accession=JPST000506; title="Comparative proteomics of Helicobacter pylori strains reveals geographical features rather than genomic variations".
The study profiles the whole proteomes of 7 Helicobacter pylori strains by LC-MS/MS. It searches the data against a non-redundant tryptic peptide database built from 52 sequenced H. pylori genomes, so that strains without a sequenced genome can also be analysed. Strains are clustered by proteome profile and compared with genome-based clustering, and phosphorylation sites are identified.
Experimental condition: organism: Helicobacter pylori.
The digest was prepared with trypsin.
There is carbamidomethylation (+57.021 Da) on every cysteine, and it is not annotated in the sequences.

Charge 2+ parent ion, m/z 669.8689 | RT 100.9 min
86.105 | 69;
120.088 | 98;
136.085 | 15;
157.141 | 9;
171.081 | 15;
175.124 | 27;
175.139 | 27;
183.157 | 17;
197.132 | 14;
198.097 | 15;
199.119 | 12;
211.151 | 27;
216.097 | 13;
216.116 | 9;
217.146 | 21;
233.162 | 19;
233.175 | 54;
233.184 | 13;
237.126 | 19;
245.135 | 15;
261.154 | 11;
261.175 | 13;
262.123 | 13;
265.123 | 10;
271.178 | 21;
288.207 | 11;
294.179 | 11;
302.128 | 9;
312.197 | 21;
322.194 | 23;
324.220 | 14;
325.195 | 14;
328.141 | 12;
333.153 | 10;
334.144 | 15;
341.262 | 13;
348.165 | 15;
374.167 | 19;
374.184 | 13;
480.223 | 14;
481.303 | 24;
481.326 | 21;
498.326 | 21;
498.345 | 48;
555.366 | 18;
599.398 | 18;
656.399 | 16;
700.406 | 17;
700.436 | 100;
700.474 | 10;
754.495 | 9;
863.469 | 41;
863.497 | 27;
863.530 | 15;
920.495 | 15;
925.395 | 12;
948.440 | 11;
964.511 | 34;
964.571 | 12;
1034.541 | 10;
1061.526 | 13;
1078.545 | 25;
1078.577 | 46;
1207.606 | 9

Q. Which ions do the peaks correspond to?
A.
- y1, 175.124
- a2, 233.162
- b2, 261.154
- y2-17, 271.178
- y2, 288.207
- int TPL-18, 294.179
- int TPL, 312.197
- y4-17, 481.303
- y4, 498.345
- y5, 599.398
- y6, 700.436
- y7, 863.497
- b8-18, 920.495
- y8, 964.571
- b9-17, 1034.541
- y9-17, 1061.526
- y9, 1078.577
- y10-18, 1207.606

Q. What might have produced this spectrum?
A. LFNTYTTPLLR (prob. 99%)